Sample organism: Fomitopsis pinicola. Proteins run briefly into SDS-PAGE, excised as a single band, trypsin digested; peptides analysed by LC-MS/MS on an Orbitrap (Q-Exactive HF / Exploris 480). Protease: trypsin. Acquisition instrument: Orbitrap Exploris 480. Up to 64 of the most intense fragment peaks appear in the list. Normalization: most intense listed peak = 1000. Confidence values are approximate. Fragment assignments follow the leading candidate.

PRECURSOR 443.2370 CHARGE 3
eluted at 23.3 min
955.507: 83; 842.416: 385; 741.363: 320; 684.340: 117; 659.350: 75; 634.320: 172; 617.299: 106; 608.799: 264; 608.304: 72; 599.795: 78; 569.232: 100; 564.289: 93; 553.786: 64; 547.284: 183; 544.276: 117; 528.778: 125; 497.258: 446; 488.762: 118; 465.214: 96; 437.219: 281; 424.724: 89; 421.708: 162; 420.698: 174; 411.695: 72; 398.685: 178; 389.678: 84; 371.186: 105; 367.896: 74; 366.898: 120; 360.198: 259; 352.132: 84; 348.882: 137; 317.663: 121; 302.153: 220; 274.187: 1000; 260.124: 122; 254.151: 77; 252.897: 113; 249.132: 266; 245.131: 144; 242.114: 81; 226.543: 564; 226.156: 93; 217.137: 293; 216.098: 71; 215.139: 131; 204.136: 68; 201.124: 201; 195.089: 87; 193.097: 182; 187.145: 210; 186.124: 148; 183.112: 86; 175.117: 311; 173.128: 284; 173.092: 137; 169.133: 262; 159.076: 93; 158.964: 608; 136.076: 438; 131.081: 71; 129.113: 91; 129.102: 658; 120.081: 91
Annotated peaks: y1 +R = 175.117, y2 +V = 274.187, y5 +SAD = 547.284, y6 +H = 684.340, y7 +G = 741.363, y7++ = 371.186, y8 +T = 842.416, y8++ = 421.708, y9 +L = 955.507, y10++ +T = 528.778, y11++ +A = 564.289, b2 +LS = 201.124, b2-H2O = 183.112, b3-H2O = 254.151, a2 = 173.128, internal SAT-H2O = 242.114, internal SAT = 260.124, R immonium = 129.113
Assignment: LSATLTGHSADVR
Confidence in the match: 0.99
Modifications: none | Elemental formula: C55H94N18O20 | Calculated mass: 1326.6892 Da | Precursor error: -0.0 ppm | Bonds covered: 9 of 12 | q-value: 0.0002 | Neutral mass: 1326.689 Da